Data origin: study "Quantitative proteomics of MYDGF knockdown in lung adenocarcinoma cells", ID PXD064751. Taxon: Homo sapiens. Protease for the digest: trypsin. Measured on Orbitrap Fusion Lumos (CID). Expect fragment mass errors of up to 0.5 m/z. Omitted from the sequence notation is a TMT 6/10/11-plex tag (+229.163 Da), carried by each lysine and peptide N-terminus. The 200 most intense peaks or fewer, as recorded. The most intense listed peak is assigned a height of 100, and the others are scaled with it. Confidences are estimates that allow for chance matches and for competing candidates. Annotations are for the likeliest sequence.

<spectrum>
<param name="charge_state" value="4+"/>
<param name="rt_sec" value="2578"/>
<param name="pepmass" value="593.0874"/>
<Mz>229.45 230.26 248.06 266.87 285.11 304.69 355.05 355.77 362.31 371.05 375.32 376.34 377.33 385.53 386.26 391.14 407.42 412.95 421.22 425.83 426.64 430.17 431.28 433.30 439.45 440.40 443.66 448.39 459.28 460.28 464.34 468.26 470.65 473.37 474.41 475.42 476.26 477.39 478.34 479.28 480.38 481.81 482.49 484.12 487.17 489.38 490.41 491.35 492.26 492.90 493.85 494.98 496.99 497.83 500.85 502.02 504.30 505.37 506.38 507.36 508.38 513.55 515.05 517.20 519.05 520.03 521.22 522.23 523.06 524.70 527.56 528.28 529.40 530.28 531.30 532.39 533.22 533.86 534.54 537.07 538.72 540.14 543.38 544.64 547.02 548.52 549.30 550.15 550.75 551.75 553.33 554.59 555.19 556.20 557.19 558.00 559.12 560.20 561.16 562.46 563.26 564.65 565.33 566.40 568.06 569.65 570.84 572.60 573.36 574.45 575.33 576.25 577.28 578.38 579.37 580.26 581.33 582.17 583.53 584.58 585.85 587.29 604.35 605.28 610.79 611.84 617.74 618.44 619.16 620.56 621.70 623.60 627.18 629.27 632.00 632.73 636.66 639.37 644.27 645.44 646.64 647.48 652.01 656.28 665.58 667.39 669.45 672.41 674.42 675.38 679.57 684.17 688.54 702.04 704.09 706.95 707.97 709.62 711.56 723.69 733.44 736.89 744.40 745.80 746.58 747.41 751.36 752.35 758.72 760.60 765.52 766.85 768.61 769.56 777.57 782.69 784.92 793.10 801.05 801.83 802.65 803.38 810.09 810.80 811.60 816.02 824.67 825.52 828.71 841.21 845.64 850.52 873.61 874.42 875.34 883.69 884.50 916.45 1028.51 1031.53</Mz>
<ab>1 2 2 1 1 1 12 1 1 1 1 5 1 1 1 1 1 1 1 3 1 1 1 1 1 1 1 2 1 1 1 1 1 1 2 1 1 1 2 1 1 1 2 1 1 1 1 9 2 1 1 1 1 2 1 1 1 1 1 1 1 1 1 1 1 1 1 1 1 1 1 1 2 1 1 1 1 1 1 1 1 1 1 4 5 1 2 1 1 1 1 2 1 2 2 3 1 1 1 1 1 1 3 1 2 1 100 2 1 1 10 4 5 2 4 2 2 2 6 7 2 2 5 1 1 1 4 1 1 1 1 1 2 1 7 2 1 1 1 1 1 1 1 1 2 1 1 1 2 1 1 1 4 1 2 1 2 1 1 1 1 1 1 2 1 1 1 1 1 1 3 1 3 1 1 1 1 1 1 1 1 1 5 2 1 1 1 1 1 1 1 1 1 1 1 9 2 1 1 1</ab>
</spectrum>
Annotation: 376.34 y1 +K, 491.35 y2 +D, 604.35 y3 +I, 497.83 y6++ +DQM(+15.99), 425.83 b5++, 547.02 b7++ +IE, 575.33 b8++ +G, 632.00 b9++ +L, 688.54 b10++ +I, 810.09 b12++ +DQ, 883.69 b13++ +M(+15.99), 474.41 y2-NH3, 377.33 y1 13C, 475.42 y2-NH3 13C, 492.26 y2 13C, 605.28 y3 13C
Best match: HLQIEIEGLIDQM(+15.99)IDK (secure, 99%)
PTMs: oxidation on M13
Mass error: +5.4 ppm
Bond coverage: 9 of 15
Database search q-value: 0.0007
Residues whose order the peaks leave open: H1-E5, I6-E7, D11-Q12